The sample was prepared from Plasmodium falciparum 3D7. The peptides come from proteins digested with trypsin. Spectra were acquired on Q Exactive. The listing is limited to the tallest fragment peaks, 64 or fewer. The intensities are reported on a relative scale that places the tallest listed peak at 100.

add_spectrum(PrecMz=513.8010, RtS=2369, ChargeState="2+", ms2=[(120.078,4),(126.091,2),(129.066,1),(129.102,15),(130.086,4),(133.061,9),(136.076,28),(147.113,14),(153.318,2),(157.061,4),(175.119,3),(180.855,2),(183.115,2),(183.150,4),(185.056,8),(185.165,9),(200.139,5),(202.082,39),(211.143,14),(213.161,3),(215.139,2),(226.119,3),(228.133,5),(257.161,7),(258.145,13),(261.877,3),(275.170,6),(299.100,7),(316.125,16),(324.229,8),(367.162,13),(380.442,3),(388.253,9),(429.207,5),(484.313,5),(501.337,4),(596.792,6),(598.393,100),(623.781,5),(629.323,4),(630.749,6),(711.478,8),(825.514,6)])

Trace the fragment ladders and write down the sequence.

The uncharged mass of the precursor at m/z 513.8010 (2+) is 1025.587 Da.

y series, reading in from the C-terminus, initial value water plus a proton (19.018):
y1 147.113: +128.095 = K
y2 275.170: +128.057 = Q
y3 388.253: +113.083 = L/I
y4 501.337: +113.084 = L/I
y5 598.393: +97.056 = P
y6 711.478: +113.085 = L/I
y7 825.514: +114.036 = N
Interval from the last y ion to the full peptide (MH+): 201.08 = possibly N + S

Series: b; read from: N-terminus; start: a proton (1.007):
b2 202.082: +201.075 = possibly N + S
b3 316.125: +114.043 = N
b4 429.207: +113.082 = L/I

These singly charged ions give only part of the sequence: {201.075}NLPLLQK. Any L could be I.

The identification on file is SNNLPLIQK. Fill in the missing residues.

The gap of 201.075 is SN, calculated 201.075.
The whole peptide comes to 1025.587 Da, against 1025.587 measured.

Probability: 99%
Fragment assignments: 147.113 y1 | 275.170 y2 | 388.253 y3 | 501.337 y4 | 598.393 y5 | 711.478 y6 | 825.514 y7 | 202.082 b2 | 316.125 b3 | 429.207 b4 | 129.102 y1-H2O | 130.086 y1-NH3 | 257.161 y2-H2O | 258.145 y2-NH3 | 484.313 y4-NH3 | 185.056 b2-NH3 | 299.100 b3-NH3 | 183.150 internal LP-CO | 200.139 internal NL-CO | 211.143 internal LP | 228.133 internal NL | 324.229 internal LPL